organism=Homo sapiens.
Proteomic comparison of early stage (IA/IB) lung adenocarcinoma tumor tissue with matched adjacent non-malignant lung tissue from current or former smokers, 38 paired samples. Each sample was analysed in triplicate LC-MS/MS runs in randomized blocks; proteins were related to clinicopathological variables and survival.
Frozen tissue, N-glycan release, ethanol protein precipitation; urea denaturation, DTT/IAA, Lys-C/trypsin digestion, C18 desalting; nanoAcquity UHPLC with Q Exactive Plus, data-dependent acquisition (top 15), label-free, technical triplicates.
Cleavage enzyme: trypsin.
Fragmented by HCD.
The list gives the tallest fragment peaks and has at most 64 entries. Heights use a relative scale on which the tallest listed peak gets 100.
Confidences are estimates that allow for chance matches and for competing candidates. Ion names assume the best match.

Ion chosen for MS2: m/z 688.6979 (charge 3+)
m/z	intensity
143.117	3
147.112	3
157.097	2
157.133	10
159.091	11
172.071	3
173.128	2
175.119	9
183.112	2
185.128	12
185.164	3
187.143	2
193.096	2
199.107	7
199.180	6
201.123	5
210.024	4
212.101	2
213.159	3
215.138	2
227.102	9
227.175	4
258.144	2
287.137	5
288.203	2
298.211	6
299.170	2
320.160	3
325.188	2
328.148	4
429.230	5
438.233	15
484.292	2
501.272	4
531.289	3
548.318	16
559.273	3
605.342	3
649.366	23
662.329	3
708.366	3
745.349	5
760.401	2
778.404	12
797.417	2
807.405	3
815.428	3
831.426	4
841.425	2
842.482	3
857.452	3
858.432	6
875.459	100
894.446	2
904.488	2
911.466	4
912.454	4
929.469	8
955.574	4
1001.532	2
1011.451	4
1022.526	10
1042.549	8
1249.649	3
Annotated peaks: 875.459 -> y7 | 649.366 -> y5 | 548.318 -> y4 | 438.233 -> y7++ | 778.404 -> y6 | 185.128 -> b2 | 159.091 -> imm(W) | 157.133 -> a2 | 1022.526 -> y8 | 227.102 -> internal-PE | 175.119 -> y1 | 1042.549 -> b9 | 929.469 -> b8 | 199.107 -> internal-TP | 298.211 -> b3 | 858.432 -> y7-NH3 | 199.180 -> internal-LL-CO | 429.230 -> y7-H2O++ | 328.148 -> internal-PET | 912.454 -> b8-NH3 | 227.175 -> internal-LL | 911.466 -> b8-H2O | 531.289 -> y4-NH3 | 1249.649 -> y10 | 857.452 -> y7-H2O | 815.428 -> b7 | 760.401 -> y6-H2O | 797.417 -> b7-H2O | 484.292 -> b4 | 325.188 -> y5++ | 288.203 -> y2
Candidate: ALLWTTENLFPETPYLR [secure]
Elemental formula: C98H146N22O27
Theoretical neutral mass: 2063.0728 Da
Precursor mass error: -0.4 ppm
Bonds covered: 12 of 16
Protein match: Collagen alpha-5(VI) chain (COL6A5, A8TX70)
Location: 2061-2077
Protein's organism: Homo sapiens